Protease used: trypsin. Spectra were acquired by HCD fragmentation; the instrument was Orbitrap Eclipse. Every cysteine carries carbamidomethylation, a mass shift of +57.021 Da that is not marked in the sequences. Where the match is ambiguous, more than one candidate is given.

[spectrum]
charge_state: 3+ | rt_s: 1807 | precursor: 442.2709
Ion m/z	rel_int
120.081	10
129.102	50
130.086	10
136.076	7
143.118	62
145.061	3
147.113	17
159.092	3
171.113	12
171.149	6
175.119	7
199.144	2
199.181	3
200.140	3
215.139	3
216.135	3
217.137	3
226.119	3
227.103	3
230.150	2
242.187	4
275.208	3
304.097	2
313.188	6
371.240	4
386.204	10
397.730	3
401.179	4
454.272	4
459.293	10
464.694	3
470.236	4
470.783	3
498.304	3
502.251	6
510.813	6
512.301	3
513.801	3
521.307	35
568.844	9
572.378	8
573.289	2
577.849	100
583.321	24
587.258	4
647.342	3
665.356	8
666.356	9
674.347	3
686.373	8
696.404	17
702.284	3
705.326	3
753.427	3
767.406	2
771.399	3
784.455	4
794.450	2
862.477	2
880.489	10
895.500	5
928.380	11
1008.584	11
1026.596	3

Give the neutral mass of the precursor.
The value is 1323.791 Da, the product of (m/z − 1.00728) and 3.

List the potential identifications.
1. GIITRPDLPSKK: 0.99

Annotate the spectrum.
{"y1-H2O": 129.102, "y1-NH3": 130.086, "a2": 143.118, "y1": 147.113, "b2": 171.113, "internal IT": 215.139, "internal SK": 216.135, "y4++": 230.150, "y2": 275.208, "internal PSK": 313.188, "internal ITR": 371.240, "y4": 459.293, "internal TRPD": 470.236, "y8++": 470.783, "y9-H2O++": 512.301, "y9++": 521.307, "y10-H2O++": 568.844, "y5": 572.378, "y10++": 577.849, "b7": 753.427, "y7": 784.455}

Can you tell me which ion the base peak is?
mz=577.849; ion=y10++; description=the last 10 residues (ITRPDLPSKK), charge 2+

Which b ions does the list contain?
b2 and b7.